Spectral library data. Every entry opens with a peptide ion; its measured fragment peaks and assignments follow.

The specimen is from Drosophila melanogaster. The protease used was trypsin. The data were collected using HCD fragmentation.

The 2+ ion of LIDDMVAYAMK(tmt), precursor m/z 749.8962
1) 104.0534, 33 immonium M
2) 106.1151, 9
3) 120.7356, 9
4) 120.7392, 9
5) 124.1124, 9
6) 136.0757, 23 immonium Y
7) 138.5996, 11
8) 160.7434, 8
9) 171.0766, 8
10) 175.1189, 14
11) 186.1532, 10
12) 188.1596, 8
13) 199.1806, 82 a2
14) 203.0668, 9 int DD-CO
15) 203.1213, 10
16) 207.1128, 21 int AY-CO
17) 219.0800, 9 int DM-CO
18) 227.1755, 32 b2
19) 229.1180, 12 int ID
20) 230.1704, 100 whole tag
21) 231.0612, 23 int DD
22) 235.1075, 11 int AY
23) 237.1964, 25
24) 247.0749, 15 int DM
25) 253.2273, 9
26) 265.1909, 13
27) 334.1059, 13
28) 342.2032, 11 b3
29) 344.0908, 9
30) 344.1454, 42 int IDD
31) 346.1433, 9 int DMV
32) 362.1016, 47 int DDM
33) 376.2756, 77 y1
34) 461.1708, 15 int DDMV
35) 507.3158, 54 y2
36) 512.2710, 9
37) 578.3536, 49 y3
38) 741.4171, 30 y4
39) 812.4534, 27 y5
40) 1528.9030, 9
ID confidence: firm, 99%

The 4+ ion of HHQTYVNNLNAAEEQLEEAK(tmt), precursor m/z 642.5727
1) 110.0716, 19 immonium H
2) 120.0811, 15
3) 136.0760, 25 immonium Y
4) 155.0819, 6
5) 158.0928, 5 int NA-CO
6) 175.1194, 8
7) 186.0877, 5 int NA
8) 197.1290, 4
9) 201.0874, 5 int AE
10) 213.0875, 6
11) 230.1706, 25 whole tag
12) 240.0984, 6
13) 241.0824, 8 int EE-H2O
14) 259.0932, 4 int EE
15) 275.1256, 12 b2
16) 340.1874, 5
17) 376.2766, 34 y1
18) 385.1739, 5 b3-H2O
19) 447.3140, 32 y2
20) 497.7296, 8 b8(2+)
21) 504.2322, 4 b4
22) 504.3360, 5
23) 556.8475, 100
24) 558.3469, 5 y3-H2O
25) 565.8530, 20
26) 576.3572, 24 y3
27) 646.8120, 5 b11(2+)
28) 667.2963, 8 b5
29) 687.3901, 4 y4-H2O
30) 705.3999, 17 y4
31) 766.3655, 8 b6
32) 818.4840, 6 y5
33) 835.4213, 4
34) 880.4080, 4 b7
35) 954.5610, 5
36) 955.5608, 5
37) 958.5675, 6
38) 994.4515, 6 b8
39) 1114.4694, 6
40) 1187.5239, 6
ID confidence: firm, 99%

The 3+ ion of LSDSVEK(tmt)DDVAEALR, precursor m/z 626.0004
1) 115.0869, 5
2) 116.0709, 5
3) 120.0810, 13
4) 136.0760, 14
5) 158.0927, 10 y1-NH3
6) 175.1193, 40 y1
7) 201.0873, 9
8) 226.1189, 7
9) 230.1705, 31 whole tag
10) 240.1346, 22
11) 248.1809, 5
12) 271.1769, 9 y2-NH3
13) 272.1245, 11 int AEA
14) 315.2600, 8
15) 330.1300, 5 int DDV
16) 342.2147, 6 y3-NH3
17) 343.2549, 15
18) 359.2408, 19 y3
19) 430.2874, 8
20) 473.3294, 6
21) 488.2836, 11 y4
22) 543.2886, 5 b8-H2O(2+)
23) 545.3143, 84
24) 552.2938, 8 b8(2+)
25) 559.3210, 37 y5
26) 604.3517, 12
27) 609.8074, 7 b9(2+)
28) 614.3359, 17
29) 632.3464, 100
30) 658.3895, 40 y6
31) 703.4202, 29
32) 713.4036, 7
33) 731.4150, 34
34) 773.4165, 37 y7
35) 832.4630, 12
36) 860.4579, 27
37) 877.4854, 6
38) 888.4438, 61 y8
39) 1016.5383, 17
40) 1145.5819, 11
ID confidence: firm, 99%

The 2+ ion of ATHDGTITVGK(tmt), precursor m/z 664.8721
1) 106.1182, 3
2) 110.0717, 100 immonium H
3) 136.0870, 3
4) 138.0664, 3
5) 167.0929, 4
6) 181.1087, 10
7) 186.1528, 4
8) 187.1442, 3 int TI-CO
9) 195.0878, 4
10) 205.1084, 3
11) 215.1391, 3 int TI
12) 221.1033, 4 int TH-H2O
13) 225.0980, 3 int HD-CO
14) 230.1705, 30 whole tag
15) 230.1766, 3
16) 235.0827, 5
17) 239.1138, 11 int TH
18) 248.1142, 14
19) 248.1508, 6
20) 253.0932, 42 int HD
21) 266.1250, 6
22) 274.1036, 3 int DGT
23) 274.1299, 18
24) 292.1040, 9
25) 292.1405, 7 b3-H2O
26) 310.1148, 4 int HDG
27) 310.1510, 8 b3
28) 336.1305, 4 int THD-H2O
29) 354.1408, 7 int THD
30) 376.2756, 9 y1
31) 383.1675, 3
32) 393.1518, 15
33) 403.1364, 3
34) 411.1624, 5 int THDG
35) 425.1781, 5 b4
36) 433.2970, 35 y2
37) 532.3656, 13 y3
38) 565.2367, 5 b6-H2O
39) 633.4131, 15 y4
40) 746.4981, 5 y5
ID confidence: firm, 99%